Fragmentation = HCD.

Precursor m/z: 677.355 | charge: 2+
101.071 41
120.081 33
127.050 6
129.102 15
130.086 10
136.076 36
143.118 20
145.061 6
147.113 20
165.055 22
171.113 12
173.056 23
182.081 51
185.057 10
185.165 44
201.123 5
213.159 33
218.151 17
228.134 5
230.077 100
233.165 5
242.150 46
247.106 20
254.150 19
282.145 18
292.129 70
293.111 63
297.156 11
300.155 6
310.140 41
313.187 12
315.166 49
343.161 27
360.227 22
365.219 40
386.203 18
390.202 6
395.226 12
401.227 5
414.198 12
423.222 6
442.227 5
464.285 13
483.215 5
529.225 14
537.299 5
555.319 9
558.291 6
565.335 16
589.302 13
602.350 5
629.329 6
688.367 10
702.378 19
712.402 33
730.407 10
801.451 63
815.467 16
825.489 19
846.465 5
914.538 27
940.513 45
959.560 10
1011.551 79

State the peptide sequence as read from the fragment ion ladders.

The 2+ precursor ion, m/z 677.355, has neutral mass 1352.695 Da.

y ions read from the C-terminal end; the starting point is water plus a proton (19.018):
y1 147.113: +128.095 = K
y2 218.151: +71.038 = A
y3 365.219: +147.068 = F
y4 464.285: +99.066 = V
y5 565.335: +101.050 = T
y6 712.402: +147.067 = F
y7 825.489: +113.087 = L/I
y8 940.513: +115.024 = D
y9 1011.551: +71.038 = A
From the final y ion to the full peptide (MH+): 342.15 = residues left unassigned

For the b series, read from the N-terminus and start from a proton (1.007):
b2 173.056: +172.049 = a mass that would fit D + G
b3 230.077: +57.021 = G
b4 343.161: +113.084 = L/I
b5 414.198: +71.037 = A
b6 529.225: +115.027 = D

Combined: (172.049 Da)GLADLFTVFAK. These steps give only the mass of each gap. L is written for L/I.

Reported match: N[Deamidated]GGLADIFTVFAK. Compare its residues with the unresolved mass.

172.049: N[Deamidated]G, 172.048 by calculation
Total: 1352.698 Da calculated, 1352.695 Da from the precursor.

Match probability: 0.99
Annotated peaks: [(120.081, "imm(F)"), (129.102, "y1-H2O"), (130.086, "y1-NH3"), (145.061, "a2"), (147.113, "y1"), (173.056, "b2"), (201.123, "y2-NH3"), (218.151, "y2"), (228.134, "internal GGL"), (230.077, "b3"), (242.150, "internal GLA"), (300.155, "internal LAD"), (315.166, "a4"), (343.161, "b4"), (365.219, "y3"), (386.203, "a5"), (414.198, "b5"), (464.285, "y4"), (529.225, "b6"), (565.335, "y5"), (712.402, "y6"), (825.489, "y7"), (940.513, "y8"), (1011.551, "y9")]